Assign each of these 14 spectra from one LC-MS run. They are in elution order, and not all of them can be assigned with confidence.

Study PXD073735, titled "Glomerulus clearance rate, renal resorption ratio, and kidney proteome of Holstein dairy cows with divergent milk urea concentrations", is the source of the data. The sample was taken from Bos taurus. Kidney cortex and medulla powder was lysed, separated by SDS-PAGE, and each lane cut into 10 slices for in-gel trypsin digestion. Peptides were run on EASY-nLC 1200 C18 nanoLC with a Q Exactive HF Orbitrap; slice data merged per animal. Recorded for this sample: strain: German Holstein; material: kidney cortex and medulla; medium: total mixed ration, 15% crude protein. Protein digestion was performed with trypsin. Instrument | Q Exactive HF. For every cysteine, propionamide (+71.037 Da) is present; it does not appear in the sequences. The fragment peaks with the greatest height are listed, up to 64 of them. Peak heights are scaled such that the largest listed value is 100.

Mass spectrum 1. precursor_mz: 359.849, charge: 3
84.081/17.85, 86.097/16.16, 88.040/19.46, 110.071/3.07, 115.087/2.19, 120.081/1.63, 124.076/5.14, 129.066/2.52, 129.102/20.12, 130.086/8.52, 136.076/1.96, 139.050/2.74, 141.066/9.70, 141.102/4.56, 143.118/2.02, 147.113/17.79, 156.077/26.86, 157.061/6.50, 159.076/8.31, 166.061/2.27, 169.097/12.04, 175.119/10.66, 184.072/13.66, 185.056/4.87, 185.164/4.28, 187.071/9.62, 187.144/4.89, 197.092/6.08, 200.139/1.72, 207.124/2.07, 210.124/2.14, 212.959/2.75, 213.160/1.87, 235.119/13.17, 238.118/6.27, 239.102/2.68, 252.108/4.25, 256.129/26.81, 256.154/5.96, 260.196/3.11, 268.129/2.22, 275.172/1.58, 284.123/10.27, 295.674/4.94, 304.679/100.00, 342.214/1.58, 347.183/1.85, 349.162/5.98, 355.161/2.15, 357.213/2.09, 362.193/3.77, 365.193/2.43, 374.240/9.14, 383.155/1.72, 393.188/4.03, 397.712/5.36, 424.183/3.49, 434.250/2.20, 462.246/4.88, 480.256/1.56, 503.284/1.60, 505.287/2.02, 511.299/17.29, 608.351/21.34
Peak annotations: 147.113 y1, 260.196 y2, 374.240 y3, 511.299 y4, 256.154 y4^2, 608.351 y5, 304.679 y5^2, 362.193 y6^2, 397.712 y7^2, 185.056 b2, 284.123 b3, 355.161 b4, 129.102 y1-H2O, 130.086 y1-NH3, 357.213 y3-NH3, 88.040 a1, 157.061 a2, 256.129 a3, 141.102 int(S[Dehydrated]V-CO), 159.076 int(AD-CO), 169.097 int(S[Dehydrated]V), 187.071 int(AD), 207.124 int(PH-CO), 235.119 int(PH), 252.108 int(HN), 349.162 int(PHN), 365.193 int(HNL), 462.246 int(PHNL), 84.081 imm. K-NH3, 86.097 imm. L/I, 110.071 imm. H
Leading candidate: DS[Dehydrated]VADPHNLK - about even / D[Dehydrated]SVADPHNLK - about even
Observed mass: 1076.525 Da

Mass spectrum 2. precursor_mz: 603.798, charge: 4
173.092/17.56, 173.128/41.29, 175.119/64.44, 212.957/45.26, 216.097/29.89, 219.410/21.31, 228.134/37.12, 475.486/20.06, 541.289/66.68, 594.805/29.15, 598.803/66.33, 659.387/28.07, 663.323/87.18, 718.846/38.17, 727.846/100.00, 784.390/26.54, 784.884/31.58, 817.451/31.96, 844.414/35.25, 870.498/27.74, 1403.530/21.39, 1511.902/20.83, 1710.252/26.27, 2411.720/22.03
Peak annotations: 175.119 y1, 541.289 y9^2, 598.803 y10^2, 663.323 y11^2, 727.846 y12^2, 784.390 y13^2, 844.414 b8, 718.846 y12-H2O^2
Leading candidate: DKPESLSSLEEDQEAVRPPER at M+1 - highly likely
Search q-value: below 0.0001 | Species: Bos taurus | Observed mass: 2411.163 Da (M+1 peak)

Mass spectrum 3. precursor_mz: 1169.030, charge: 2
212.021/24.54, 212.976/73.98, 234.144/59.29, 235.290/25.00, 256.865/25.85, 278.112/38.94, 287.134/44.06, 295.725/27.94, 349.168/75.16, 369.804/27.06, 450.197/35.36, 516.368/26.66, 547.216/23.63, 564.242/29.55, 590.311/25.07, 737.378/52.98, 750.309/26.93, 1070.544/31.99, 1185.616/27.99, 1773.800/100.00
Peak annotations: 234.144 y2, 349.168 y3, 590.311 y5, 737.378 y6, 1070.544 y9, 1773.800 y16, 287.134 b3, 450.197 b4, 564.242 b5, 547.216 b5-NH3, 278.112 int(NY)
Leading candidate: ATNYNPSSESTDYGIFQIN[Deamidated]SK - highly likely
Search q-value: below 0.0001 | Observed mass: 2336.045 Da

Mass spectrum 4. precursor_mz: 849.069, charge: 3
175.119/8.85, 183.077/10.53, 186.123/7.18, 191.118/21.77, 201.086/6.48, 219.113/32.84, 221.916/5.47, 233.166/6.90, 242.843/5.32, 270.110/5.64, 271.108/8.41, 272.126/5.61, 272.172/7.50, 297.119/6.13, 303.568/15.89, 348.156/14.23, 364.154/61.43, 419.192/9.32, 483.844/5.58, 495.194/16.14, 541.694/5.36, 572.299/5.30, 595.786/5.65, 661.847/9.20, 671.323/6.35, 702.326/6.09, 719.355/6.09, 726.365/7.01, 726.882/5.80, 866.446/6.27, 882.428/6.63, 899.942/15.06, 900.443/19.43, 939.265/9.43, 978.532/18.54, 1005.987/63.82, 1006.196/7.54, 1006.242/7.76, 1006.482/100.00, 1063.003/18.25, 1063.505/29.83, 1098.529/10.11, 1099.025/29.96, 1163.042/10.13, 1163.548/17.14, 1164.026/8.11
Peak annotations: 175.119 y1, 272.172 y2, 661.847 y10^2, 726.365 y11^2, 899.942 y14^2, 1005.987 y16^2, 1063.003 y17^2, 1098.529 y18^2, 1163.042 y19^2, 219.113 b2, 348.156 b3, 419.192 b4, 866.446 y7-NH3, 191.118 a2, 272.126 int(AEA), 900.443 y14^2 isotope, 1006.482 y16^2 isotope, 1063.505 y17^2 isotope, 1099.025 y18^2 isotope, 1163.548 y19^2 isotope
Leading candidate: FAEANPDFAEEYLYPEQTRPR at M+2 - highly likely
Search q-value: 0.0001 | Species: Bos taurus | Observed mass: 2544.185 Da (M+2 peak)

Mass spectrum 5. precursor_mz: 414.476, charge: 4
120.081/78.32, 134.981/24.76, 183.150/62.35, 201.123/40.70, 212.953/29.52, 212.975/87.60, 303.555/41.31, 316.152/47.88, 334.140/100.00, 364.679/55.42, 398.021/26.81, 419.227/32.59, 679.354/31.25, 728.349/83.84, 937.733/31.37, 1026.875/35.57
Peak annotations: 316.152 y5^2, 728.349 y6, 364.679 y6^2, 334.140 b3, 120.081 imm. F
Leading candidate: FADIVPLGLPHMTSR at M+1 - about even
Observed mass: 1653.875 Da (M+1 peak)

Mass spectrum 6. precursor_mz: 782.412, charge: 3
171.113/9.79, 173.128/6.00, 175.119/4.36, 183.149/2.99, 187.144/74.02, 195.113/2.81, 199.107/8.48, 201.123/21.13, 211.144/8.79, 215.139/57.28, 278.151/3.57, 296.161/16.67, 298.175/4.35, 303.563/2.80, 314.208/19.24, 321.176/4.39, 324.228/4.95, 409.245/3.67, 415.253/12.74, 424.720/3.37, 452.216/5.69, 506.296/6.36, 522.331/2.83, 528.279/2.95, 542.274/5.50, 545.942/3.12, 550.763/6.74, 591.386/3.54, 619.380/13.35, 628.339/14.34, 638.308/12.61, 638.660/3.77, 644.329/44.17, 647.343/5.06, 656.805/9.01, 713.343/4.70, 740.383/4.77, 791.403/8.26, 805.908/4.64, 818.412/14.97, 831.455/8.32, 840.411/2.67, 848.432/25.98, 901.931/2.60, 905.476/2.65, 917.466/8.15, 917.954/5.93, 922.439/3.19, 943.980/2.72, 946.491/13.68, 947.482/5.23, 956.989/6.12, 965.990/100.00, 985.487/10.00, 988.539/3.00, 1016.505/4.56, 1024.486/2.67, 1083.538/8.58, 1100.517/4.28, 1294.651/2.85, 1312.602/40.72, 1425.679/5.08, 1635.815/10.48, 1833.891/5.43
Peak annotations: 321.176 y3, 452.216 y4, 848.432 y7, 424.720 y7^2, 985.487 y8, 1100.517 y9, 550.763 y9^2, 1312.602 y11, 656.805 y11^2, 1425.679 y12, 713.343 y12^2, 1635.815 y14, 818.412 y14^2, 917.466 y16^2, 965.990 y17^2, 1016.505 y18^2, 215.139 b2, 314.208 b3, 415.253 b4, 956.989 y17-H2O^2, 187.144 a2, 171.113 int(TP-CO), 173.128 int(VT-CO), 183.149 int(PI-CO), 195.113 int(PP), 199.107 int(TP), 201.123 int(VT), 211.144 int(PI), 278.151 int(TPP-H2O), 296.161 int(TPP), 298.175 int(VTP), 324.228 int(PII), 409.245 int(PTPI), 506.296 int(PPTPI), 522.331 int(PTPII), 619.380 int(PPTPII)
Leading candidate: TIVTPPTPIIPDDHPLWMSSK - almost certain
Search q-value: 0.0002 | Observed mass: 2344.214 Da

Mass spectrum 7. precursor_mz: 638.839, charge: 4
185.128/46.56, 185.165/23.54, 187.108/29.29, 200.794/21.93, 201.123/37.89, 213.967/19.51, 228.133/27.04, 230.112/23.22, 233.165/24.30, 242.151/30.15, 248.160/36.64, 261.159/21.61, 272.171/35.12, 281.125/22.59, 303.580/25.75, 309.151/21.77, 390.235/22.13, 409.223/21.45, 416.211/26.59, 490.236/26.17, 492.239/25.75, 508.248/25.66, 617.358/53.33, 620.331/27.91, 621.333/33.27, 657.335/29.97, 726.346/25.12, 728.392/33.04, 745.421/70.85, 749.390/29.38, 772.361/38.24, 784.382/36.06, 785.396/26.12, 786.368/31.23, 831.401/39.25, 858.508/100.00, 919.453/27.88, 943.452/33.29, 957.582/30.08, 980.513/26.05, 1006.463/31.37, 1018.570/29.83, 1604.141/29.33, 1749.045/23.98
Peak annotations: 248.160 y2, 390.235 y4, 617.358 y6, 745.421 y7, 858.508 y8, 957.582 y9, 508.248 b4, 621.333 b5, 749.390 b6, 187.108 y4-NH3^2, 728.392 y7-NH3, 490.236 b4-H2O, 919.453 b8-H2O, 416.211 int(QSSL)
Leading candidate: Q[Deamidated]HLQIQSTQSSLNEVIQNLAATK - more likely than not / QHLQ[Deamidated]IQSTQSSLNEVIQNLAATK - less likely
Observed mass: 2551.327 Da

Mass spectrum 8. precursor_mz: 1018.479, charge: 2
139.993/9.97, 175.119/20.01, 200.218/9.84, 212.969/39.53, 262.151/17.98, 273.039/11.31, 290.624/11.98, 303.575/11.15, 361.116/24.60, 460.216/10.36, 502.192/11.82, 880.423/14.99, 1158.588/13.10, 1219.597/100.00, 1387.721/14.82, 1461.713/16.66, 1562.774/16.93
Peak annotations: 175.119 y1, 262.151 y2, 880.423 y8, 1219.597 y11, 1461.713 y13, 1562.774 y14, 361.116 b3, 460.216 y4-H2O
Leading candidate: DMNLTLEPEIFP[Oxidation]AATDSR - less likely
Observed mass: 2034.943 Da

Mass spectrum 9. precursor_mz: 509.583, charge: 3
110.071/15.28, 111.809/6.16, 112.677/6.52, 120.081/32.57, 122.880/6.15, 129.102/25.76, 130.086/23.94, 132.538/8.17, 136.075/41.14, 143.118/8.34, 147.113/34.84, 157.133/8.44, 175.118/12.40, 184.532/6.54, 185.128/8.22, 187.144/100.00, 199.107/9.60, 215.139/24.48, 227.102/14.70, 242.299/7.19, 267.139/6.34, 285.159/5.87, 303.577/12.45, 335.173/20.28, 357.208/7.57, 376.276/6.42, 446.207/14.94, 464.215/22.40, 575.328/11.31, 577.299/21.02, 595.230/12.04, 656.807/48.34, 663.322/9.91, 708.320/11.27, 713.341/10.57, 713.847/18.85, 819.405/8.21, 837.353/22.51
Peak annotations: 147.113 y1, 335.173 y3, 464.215 y4, 577.299 y5, 656.807 y11^2, 713.341 y12^2, 215.139 b2, 595.230 b5, 708.320 b6, 837.353 b7, 129.102 y1-H2O, 130.086 y1-NH3, 446.207 y4-H2O, 187.144 a2
Leading candidate: TLNDELEIIEGMK + a sodium ion in place of a proton (+21.982 Da) (site open) - highly likely
Species: Bos taurus | Observed mass: 1525.727 Da

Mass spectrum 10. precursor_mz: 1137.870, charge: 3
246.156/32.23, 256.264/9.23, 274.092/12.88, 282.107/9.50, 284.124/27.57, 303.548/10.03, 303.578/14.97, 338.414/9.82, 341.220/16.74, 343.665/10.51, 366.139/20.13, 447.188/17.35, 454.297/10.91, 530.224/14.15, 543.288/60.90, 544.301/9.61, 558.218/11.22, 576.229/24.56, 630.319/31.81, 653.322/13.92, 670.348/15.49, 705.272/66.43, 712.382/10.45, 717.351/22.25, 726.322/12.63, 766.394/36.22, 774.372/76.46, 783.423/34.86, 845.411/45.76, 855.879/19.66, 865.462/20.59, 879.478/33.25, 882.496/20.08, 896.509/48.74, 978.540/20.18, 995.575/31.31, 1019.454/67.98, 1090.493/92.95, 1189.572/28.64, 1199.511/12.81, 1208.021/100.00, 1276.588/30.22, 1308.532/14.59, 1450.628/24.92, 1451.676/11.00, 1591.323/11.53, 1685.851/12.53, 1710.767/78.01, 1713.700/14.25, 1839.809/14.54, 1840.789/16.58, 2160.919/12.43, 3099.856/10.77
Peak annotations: 246.156 y2, 543.288 y5, 630.319 y6, 717.351 y7, 774.372 y8, 845.411 y9, 1019.454 y10, 1090.493 y11, 1189.572 y12, 1276.588 y13, 1450.628 y14, 1710.767 y16, 855.879 y16^2, 1839.809 y17, 1208.021 y22^2, 341.220 b3, 454.297 b4, 712.382 b6, 783.423 b7, 896.509 b8, 995.575 b9, 1199.511 y22-NH3^2, 766.394 b7-NH3, 879.478 b8-NH3, 978.540 b9-NH3, 284.124 int(PGE), 447.188 int(PGEY), 576.229 int(PGEYE), 705.272 int(PGEYEE)
Leading candidate: LNLLEEALVPGEYEEPYCSVACAGSSPAEAR at M+2 - almost certain
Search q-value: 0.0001 | Observed mass: 3410.588 Da (M+2 peak)

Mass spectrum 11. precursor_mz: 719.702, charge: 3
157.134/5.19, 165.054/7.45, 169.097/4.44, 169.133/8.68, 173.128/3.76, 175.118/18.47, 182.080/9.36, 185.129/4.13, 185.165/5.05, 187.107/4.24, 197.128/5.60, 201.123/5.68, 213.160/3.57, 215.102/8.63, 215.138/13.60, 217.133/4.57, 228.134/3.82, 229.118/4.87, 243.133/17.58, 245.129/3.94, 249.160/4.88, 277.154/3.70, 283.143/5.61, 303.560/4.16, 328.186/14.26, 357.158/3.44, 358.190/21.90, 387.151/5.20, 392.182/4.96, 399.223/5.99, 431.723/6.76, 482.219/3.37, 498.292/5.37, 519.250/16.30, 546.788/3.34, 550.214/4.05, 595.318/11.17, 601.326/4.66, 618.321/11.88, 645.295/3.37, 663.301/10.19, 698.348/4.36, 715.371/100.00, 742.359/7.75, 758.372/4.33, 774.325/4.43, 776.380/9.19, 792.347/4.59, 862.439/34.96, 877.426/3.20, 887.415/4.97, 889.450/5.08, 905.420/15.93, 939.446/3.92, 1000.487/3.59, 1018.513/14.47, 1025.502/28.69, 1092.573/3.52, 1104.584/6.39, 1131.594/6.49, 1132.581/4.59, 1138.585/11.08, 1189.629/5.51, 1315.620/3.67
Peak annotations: 175.118 y1, 519.250 y4, 618.321 y5, 715.371 y6, 358.190 y6^2, 862.439 y7, 431.723 y7^2, 1025.502 y8, 1138.585 y9, 243.133 b2, 742.359 b7, 905.420 b8, 1018.513 b9, 1131.594 b10, 698.348 y6-NH3, 887.415 b8-H2O, 1000.487 b9-H2O, 215.138 a2, 877.426 a8, 169.133 int(PV-CO), 173.128 int(VT-CO), 187.107 int(VD-CO), 197.128 int(PV), 201.123 int(VT), 215.102 int(VD), 217.133 int(FP-CO), 229.118 int(IN[Deamidated]), 245.129 int(FP), 249.160 int(YL-CO), 277.154 int(YL), 387.151 int(N[Deamidated]GVD), 392.182 int(DYL)
Leading candidate: IEIN[Deamidated]GVDYLLYFPVTQDR at M+1 - highly likely
Species: Bos taurus | Observed mass: 2156.084 Da (M+1 peak)

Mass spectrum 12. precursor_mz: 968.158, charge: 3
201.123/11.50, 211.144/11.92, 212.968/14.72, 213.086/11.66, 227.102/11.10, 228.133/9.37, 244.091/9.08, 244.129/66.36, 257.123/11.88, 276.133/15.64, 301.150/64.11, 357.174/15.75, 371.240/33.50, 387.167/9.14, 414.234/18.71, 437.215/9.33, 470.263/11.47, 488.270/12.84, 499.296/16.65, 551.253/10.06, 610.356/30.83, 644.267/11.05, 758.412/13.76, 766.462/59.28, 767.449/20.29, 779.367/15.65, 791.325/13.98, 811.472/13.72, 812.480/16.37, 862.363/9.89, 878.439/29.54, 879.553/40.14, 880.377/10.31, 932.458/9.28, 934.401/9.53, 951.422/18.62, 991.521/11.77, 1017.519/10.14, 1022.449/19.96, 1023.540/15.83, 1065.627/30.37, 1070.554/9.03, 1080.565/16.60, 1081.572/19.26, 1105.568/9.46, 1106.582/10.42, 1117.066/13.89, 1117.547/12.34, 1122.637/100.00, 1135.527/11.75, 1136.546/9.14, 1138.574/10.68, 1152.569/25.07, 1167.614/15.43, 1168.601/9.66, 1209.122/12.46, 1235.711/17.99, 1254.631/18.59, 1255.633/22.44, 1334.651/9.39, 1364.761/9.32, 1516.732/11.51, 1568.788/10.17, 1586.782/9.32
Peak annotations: 244.129 y2, 301.150 y3, 414.234 y4, 610.356 y6, 766.462 y7, 879.553 y8, 1065.627 y9, 1122.637 y10, 1235.711 y11, 1364.761 y12, 880.377 b7, 951.422 b8, 1022.449 b9, 1135.527 b10, 1334.651 b12, 227.102 y2-NH3, 644.267 b5-H2O, 791.325 b6-H2O, 862.363 b7-H2O, 934.401 b8-NH3, 1117.547 b10-H2O, 257.123 int(QQ), 276.133 int(FQ)
Leading candidate: EEFQQFAAALQAGM[Oxidation]EIGWLRPVIGPQ - almost certain
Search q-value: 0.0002 | Species: Bos taurus | Observed mass: 2901.452 Da

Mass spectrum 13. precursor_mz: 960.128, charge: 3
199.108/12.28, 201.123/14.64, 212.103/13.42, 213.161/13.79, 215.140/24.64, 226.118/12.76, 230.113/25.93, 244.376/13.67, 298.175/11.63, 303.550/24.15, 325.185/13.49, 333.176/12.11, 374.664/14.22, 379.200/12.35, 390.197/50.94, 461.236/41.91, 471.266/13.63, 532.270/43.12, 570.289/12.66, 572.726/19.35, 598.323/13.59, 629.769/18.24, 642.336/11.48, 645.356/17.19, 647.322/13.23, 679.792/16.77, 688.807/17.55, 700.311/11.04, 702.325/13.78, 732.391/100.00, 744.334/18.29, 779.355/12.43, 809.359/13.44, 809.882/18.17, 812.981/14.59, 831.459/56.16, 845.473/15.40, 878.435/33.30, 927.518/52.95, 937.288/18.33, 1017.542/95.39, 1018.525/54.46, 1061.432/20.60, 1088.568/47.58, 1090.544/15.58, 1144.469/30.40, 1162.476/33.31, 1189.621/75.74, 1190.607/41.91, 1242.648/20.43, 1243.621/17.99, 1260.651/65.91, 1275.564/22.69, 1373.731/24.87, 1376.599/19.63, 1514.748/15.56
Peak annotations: 333.176 y3, 390.197 y4, 461.236 y5, 532.270 y6, 645.356 y7, 732.391 y8, 831.459 y9, 1017.542 y10, 1088.568 y11, 1189.621 y12, 1260.651 y13, 1373.731 y14, 1061.432 b9, 1162.476 b10, 1275.564 b11, 1376.599 b12, 688.807 b12^2, 809.359 b14^2, 1242.648 y13-H2O, 1243.621 y13-NH3, 1144.469 b10-H2O, 572.726 b10-H2O^2, 629.769 b11-NH3^2, 679.792 b12-H2O^2, 744.334 b13-NH3^2, 201.123 int(SL), 212.103 int(TQ-H2O), 215.140 int(TL), 230.113 int(TQ)
Leading candidate: KMQDQDEDATLTQLATAWVSLAAGGEK at M+1 - about even / KMQDQDEDATLTQ[Deamidated]LATAWVSLAAGGEK - about even
Species: Bos taurus | Observed mass: 2877.362 Da (M+1 peak)

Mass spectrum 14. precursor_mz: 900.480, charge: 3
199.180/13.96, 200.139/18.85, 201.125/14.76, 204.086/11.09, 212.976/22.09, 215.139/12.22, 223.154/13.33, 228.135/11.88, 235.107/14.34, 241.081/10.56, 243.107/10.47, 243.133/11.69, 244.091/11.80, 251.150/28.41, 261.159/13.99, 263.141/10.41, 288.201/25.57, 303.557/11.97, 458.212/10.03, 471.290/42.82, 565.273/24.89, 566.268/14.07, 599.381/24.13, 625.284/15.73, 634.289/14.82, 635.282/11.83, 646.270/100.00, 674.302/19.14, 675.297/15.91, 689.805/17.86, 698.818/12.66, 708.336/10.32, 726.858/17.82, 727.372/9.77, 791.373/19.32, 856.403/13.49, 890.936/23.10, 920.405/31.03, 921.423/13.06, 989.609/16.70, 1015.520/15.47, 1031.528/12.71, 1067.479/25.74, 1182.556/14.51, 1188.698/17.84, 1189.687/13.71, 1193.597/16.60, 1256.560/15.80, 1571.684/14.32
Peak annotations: 261.159 y2, 471.290 y4, 599.381 y5, 1188.698 y10, 251.150 b2, 565.273 b5, 791.373 b7, 920.405 b8, 1067.479 b9, 698.818 b12^2, 625.284 b11-H2O^2, 689.805 b12-H2O^2, 223.154 a2
Leading candidate: HLQDAPEEFISELAEYLIKPLNK at M+2 - highly likely
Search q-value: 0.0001 | Species: Bos taurus | Observed mass: 2698.418 Da (M+2 peak)